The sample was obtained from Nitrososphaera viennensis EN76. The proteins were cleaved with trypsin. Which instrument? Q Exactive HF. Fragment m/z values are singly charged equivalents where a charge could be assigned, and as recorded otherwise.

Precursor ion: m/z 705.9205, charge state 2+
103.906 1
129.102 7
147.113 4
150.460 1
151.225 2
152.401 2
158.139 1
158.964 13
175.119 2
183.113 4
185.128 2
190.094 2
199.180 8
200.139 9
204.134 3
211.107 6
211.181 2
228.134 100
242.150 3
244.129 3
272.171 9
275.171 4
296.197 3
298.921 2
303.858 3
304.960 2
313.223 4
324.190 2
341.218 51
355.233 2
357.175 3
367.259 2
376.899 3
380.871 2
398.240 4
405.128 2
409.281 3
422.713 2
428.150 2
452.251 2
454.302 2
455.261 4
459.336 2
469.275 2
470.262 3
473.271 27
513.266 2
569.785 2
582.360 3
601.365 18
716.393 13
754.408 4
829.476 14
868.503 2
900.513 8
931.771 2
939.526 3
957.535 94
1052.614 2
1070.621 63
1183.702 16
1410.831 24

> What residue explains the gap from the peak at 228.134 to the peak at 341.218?
The step is 113.084; leucine or isoleucine (L/I) has residue mass 113.084 and matches it.

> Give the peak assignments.
147.113 is y1, 204.134 is y2, 275.171 is y3, 473.271 is y5, 601.365 is y6, 716.393 is y7, 829.476 is y8, 900.513 is y9, 957.535 is y10, 1070.621 is y11, 1183.702 is y12, 228.134 is b2, 341.218 is b3, 454.302 is b4, 582.360 is b6, 129.102 is y1-H2O, 455.261 is y5-H2O, 939.526 is y10-H2O, 470.262 is y10-H2O^2+, 1052.614 is y11-H2O, 211.107 is b2-NH3, 324.190 is b3-NH3, 200.139 is a2, 313.223 is a3, 1410.831 is precursor, 185.128 is AL internal, 242.150 is IGA internal, 244.129 is DK internal, 355.233 is IIGA internal, 357.175 is GALD internal, 398.240 is NIIG internal

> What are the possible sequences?
LNIIGALDKPTAGK - 0.99